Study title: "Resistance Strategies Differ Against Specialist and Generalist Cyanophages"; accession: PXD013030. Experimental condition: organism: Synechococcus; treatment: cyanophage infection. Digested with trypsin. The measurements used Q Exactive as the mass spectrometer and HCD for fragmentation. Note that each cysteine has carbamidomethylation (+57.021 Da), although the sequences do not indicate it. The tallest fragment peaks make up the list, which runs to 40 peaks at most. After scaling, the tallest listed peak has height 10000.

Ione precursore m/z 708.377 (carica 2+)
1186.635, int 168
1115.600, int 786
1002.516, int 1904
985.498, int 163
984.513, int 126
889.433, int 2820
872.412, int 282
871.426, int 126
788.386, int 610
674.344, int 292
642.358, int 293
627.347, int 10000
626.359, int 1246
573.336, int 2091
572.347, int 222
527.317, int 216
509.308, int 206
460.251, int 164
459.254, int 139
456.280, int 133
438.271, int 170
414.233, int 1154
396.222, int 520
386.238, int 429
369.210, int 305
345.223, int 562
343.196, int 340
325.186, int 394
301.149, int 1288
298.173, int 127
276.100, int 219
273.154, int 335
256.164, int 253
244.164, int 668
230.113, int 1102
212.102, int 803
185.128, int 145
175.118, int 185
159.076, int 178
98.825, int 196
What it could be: {"ASAALITNTNSQPK": "99%"}
Formula: C59H102N18O22
Monoisotopic mass: 1414.7416 Da
Explained intensity: 48%
Bond coverage: 9 of 13
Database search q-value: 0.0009
Matched peaks:
ion	m/z
b2	159.076
int(AL)	185.128
b3-H2O	212.102
b3	230.113
y2	244.164
int(AAL)	256.164
a4	273.154
b4	301.149
int(SAAL)	343.196
a5	386.238
b5-H2O	396.222
b5	414.233
y4	459.254
b6-H2O	509.308
b6	527.317
y6	674.344
y7	788.386
y8-H2O	871.426
y8-NH3	872.412
y8	889.433
y9-H2O	984.513
y9-NH3	985.498
y9	1002.516
y10	1115.600
y11	1186.635